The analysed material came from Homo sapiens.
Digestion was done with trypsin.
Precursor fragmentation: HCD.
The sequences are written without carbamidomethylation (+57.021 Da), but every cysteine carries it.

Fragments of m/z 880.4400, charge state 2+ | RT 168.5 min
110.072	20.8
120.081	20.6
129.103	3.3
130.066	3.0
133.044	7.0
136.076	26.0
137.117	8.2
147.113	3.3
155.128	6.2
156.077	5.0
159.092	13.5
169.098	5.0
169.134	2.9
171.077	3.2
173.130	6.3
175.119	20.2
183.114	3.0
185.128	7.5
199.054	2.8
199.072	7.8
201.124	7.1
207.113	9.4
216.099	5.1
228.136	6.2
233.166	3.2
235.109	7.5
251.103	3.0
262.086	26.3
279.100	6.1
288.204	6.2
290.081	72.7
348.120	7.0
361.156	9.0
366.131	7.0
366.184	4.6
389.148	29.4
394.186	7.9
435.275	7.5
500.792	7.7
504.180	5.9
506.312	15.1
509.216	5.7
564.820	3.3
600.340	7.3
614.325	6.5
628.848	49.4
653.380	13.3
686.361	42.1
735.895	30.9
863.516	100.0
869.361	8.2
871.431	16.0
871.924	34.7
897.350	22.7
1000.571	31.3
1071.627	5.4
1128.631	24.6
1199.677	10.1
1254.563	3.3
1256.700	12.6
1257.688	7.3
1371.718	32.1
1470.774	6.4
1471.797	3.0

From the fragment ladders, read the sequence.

Given a precursor m/z of 880.4400 and a charge of 2+, the neutral mass equals 1758.865 Da.

Reading from the C-terminal end, the y series starts at water plus a proton (19.018):
y1 175.119: +156.101 = R
y2 288.204: +113.085 = L/I
y3 435.275: +147.071 = F
y4 506.312: +71.037 = A
y5 653.380: +147.068 = F
y7 863.516: +210.136 = a gap that may be L/I + P (this step gives no order)
y8 1000.571: +137.055 = H
y9 1071.627: +71.056 = A
y10 1128.631: +57.004 = G
y11 1199.677: +71.046 = A
y12 1256.700: +57.023 = G
y13 1371.718: +115.018 = a mass that would fit D
y14 1470.774: +99.056 = V
Difference between MH+ and the last y ion: 289.10 = an unassigned stretch

Starting from a proton (1.007), the b series reads from the N-terminus:
b2 290.081: +289.074 = a gap that may be C(+57.02) + E (this step gives no order)
b3 389.148: +99.067 = V
b4 504.180: +115.032 = a mass that would fit D
b? 897.350: +393.170 = an unassigned stretch
b? 1254.563: +357.213 = an unassigned stretch

Result: [289.074 Da]V[115.032 Da]GAGAH[210.136 Da]FAFLR, incomplete where a mass is shown. L = Leu or Ile.

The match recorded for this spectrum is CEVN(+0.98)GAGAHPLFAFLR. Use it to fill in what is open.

289.074: C(+57.02)E, 289.073 by calculation
115.032: N(+0.98), 115.027 by calculation
210.136: PL, 210.137 by calculation
The whole peptide comes to 1758.851 Da, against 1758.865 measured.

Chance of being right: 0.99
Fragment ions:
mz,ion
110.07,Imm-H
120.08,Imm-F
133.04,a1
175.12,y1
262.09,a2
288.20,y2
290.08,b2
361.16,a3
366.18,int(FAF)
389.15,b3
435.28,y3
500.79,y8^2
504.18,b4
506.31,y4
564.82,y10^2
600.34,y11^2
628.85,y12^2
653.38,y5
686.36,y13^2
735.90,y14^2
863.52,y7
869.36,a9
871.43,prec-H2O^2
871.92,prec-NH3^2
897.35,b9
1000.57,y8
1071.63,y9
1128.63,y10
1199.68,y11
1254.56,b12
1256.70,y12
1371.72,y13
1470.77,y14